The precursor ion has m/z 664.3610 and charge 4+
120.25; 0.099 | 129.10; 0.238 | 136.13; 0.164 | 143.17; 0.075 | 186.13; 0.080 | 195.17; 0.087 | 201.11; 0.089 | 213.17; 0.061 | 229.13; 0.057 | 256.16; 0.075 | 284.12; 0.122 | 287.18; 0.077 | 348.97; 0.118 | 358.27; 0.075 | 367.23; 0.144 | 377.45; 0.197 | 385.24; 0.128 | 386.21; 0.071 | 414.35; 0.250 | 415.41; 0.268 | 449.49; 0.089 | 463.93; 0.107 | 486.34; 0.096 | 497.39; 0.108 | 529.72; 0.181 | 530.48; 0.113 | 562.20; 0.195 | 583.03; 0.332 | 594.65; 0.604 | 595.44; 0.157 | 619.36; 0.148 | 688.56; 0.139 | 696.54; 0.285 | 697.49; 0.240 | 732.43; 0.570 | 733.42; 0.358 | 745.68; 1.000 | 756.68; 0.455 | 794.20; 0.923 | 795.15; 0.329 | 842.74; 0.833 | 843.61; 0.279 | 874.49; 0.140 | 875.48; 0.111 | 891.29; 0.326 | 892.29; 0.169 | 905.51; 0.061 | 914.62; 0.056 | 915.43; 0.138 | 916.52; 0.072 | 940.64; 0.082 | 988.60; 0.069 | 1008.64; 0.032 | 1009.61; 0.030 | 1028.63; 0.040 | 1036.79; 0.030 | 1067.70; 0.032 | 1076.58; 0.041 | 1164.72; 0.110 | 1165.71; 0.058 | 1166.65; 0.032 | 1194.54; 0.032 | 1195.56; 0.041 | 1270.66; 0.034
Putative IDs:
* AAPWTSFLPPPPPMPGSGLGPGKPGLK - 90%
Modified residues: none
Cleavages seen: 11 of 26
Observed mass: 2653.415 Da
Matched peaks:
745.68  y16(2+)
794.20  y17(2+)
842.74  y18(2+)
594.65  y19(3+)
583.03  y13(2+)
891.29  y19(2+)
696.54  y7
414.35  y4
129.10  y1-H2O
377.45  y8(2+)
562.20  y18(3+)
529.72  y17(3+)
874.49  b8
348.97  y7(2+)
1164.72  y13
120.25  imm(F)
486.34  b9(2+)
143.17  b2
905.51  y10-H2O
1028.63  b21(2+)
1067.70  y12

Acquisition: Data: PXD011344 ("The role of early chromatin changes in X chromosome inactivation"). Origin (species): Mus musculus. Digestion was done with trypsin. Precursors were fragmented using HCD; instrument: Orbitrap Fusion. MS2 resolution: low (0.5 m/z tolerance).